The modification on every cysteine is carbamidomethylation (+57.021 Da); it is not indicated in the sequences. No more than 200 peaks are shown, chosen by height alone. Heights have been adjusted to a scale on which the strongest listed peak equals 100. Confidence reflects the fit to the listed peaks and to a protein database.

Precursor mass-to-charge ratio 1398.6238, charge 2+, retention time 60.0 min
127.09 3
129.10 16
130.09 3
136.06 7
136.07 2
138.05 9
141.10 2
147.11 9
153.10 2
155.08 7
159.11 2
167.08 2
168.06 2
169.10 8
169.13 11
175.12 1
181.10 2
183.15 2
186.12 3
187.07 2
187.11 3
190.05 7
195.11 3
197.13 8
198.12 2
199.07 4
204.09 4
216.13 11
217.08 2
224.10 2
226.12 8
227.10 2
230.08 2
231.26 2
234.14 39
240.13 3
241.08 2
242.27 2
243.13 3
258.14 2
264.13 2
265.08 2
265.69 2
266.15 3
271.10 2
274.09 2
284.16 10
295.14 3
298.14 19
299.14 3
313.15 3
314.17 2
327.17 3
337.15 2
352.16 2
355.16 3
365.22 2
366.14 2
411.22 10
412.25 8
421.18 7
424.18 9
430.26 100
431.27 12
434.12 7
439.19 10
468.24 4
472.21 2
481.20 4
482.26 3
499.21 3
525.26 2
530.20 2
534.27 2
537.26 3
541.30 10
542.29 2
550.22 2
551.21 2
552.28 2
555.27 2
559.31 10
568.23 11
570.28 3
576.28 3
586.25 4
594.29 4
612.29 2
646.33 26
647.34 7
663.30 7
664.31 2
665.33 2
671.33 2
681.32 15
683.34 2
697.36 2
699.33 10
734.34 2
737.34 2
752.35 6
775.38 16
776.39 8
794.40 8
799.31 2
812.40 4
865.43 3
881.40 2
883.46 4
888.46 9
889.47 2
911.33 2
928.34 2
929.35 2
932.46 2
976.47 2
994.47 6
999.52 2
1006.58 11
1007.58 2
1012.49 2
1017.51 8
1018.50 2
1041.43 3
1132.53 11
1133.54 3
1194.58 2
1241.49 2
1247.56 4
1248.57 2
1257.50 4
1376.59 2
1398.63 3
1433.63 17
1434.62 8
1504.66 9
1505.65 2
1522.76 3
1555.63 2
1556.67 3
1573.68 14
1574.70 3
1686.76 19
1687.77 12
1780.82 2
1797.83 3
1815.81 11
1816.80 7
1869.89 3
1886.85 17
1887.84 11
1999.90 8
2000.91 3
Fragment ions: 127.09 -> internal GP-28, 129.10 -> y1-18, 130.09 -> y1-17, 141.10 -> internal PA-28, 147.11 -> y1, 155.08 -> internal GP, 159.11 -> internal VS-28, 169.10 -> internal PA, 169.13 -> internal PV-28, 187.07 -> internal GE, 187.11 -> internal VS, 197.13 -> internal PV, 199.07 -> internal ES-18, 216.13 -> y2-18, 217.08 -> internal ES, 226.12 -> internal GPA, 227.10 -> internal EP, 234.14 -> y2, 240.13 -> b3-18, 243.13 -> internal EL, 258.14 -> b3, 266.15 -> internal PVS-18, 284.16 -> internal PVS, 298.14 -> internal PAE, 299.14 -> internal PAE isotope, 313.15 -> internal SGPA, 314.17 -> internal AEL, 327.17 -> b4-18, 355.16 -> internal GPAE, 411.22 -> internal PAEL, 412.25 -> y4-18, 430.26 -> y4, 431.27 -> y4 isotope, 541.30 -> y5-18, 542.29 -> y5-18 isotope, 552.28 -> b7-18, 559.31 -> y5, 570.28 -> b7, 646.33 -> y6, 647.34 -> y6 isotope, 671.33 -> a8, 681.32 -> b8-18, 699.33 -> b8, 775.38 -> y7, 794.40 -> b9-18, 812.40 -> b9, 865.43 -> b10-18, 883.46 -> b10, 888.46 -> y8, 889.47 -> y8 isotope, 994.47 -> b11-18, 1012.49 -> b11, 1017.51 -> y9, 1018.50 -> y9 isotope, 1132.53 -> y10, 1133.54 -> y10 isotope, 1194.58 -> b13-98, 1247.56 -> y11, 1248.57 -> y11 isotope, 1376.59 -> y12, 1433.63 -> y13, 1504.66 -> y14, 1505.65 -> y14 isotope, 1573.68 -> y15-98, 1686.76 -> y16-98, 1687.77 -> y16-98 isotope, 1815.81 -> y17-98, 1886.85 -> y18-98, 1887.84 -> y18-98 isotope, 1999.90 -> y19-98, 2000.91 -> y19-98 isotope
Proposed peptides:
#1 LSGSGPAELAELS(ph)AGEDDELESEPVSK (0.99)
Calculated mass: 2795.2274 Da
Intensity explained: 69%
Bond coverage: 19 of 26
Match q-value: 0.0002
Neutral mass: 2795.233 Da
Residues the ladder does not order: L1-G3, S4-A7, L12-S13, P24-V25

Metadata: The sample under study is from Mus musculus. The study tests whether the Src inhibitor peptide TAT-Cx43266-283 acts against lung cancer brain metastasis, using cancer stem cells from the murine LLC lung cancer line in vitro and as intracranial implants in immunocompetent mice. Phosphoproteomics of cells or brain tumour tissue was used to find signalling pathways changed by the peptide. Sample details: extract: phosphopeptides (titanium dioxide enrichment). The peptides come from proteins digested with trypsin. Tandem mass spectra were obtained on Q Exactive.